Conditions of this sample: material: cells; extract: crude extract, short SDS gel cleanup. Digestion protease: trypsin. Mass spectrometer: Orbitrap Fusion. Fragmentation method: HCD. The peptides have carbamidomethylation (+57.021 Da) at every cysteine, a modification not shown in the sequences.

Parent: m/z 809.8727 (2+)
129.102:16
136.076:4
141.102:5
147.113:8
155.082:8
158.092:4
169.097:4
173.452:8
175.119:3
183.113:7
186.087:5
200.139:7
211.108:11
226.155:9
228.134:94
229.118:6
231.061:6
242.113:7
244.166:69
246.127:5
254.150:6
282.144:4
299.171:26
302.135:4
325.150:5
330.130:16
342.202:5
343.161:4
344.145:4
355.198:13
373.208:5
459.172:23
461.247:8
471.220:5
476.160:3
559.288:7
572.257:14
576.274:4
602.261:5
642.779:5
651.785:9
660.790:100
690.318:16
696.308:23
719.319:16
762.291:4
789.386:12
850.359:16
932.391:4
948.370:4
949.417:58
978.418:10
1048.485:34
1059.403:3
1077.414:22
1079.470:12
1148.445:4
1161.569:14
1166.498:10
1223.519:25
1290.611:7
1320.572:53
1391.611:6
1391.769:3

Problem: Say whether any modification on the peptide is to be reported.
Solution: No, nothing to report.

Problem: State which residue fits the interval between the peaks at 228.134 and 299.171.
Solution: Measured gap 71.037 versus residue mass 71.037: a match to alanine (A).

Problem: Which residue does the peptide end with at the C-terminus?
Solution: That is lysine (K).

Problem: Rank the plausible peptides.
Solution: LNAPGSTQMCWEPK (very high, 99%)

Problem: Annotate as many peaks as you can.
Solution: 129.102 = y1-H2O; 141.102 = internal AP-CO; 147.113 = y1; 155.082 = internal PG; 158.092 = internal NA-CO; 169.097 = internal AP; 186.087 = internal NA; 200.139 = a2; 211.108 = b2-NH3; 226.155 = y2-H2O; 228.134 = b2; 242.113 = internal PGS; 244.166 = y2; 282.144 = b3-NH3; 299.171 = b3; 343.161 = internal PGST; 355.198 = y3-H2O; 373.208 = y3; 471.220 = internal PGSTQ; 476.160 = internal CWE; 559.288 = y4; 602.261 = internal PGSTQM; 651.785 = y11-H2O 2+; 660.790 = y11 2+; 696.308 = y12 2+; 719.319 = y5; 850.359 = y6; 978.418 = y7; 1079.470 = y8; 1166.498 = y9; 1223.519 = y10; 1320.572 = y11; 1391.611 = y12

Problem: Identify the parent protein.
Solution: Fructose-1,6-bisphosphatase class 1 (fbp, A0AA86AME0, Sulfurospirillum multivorans), residues 159 to 172.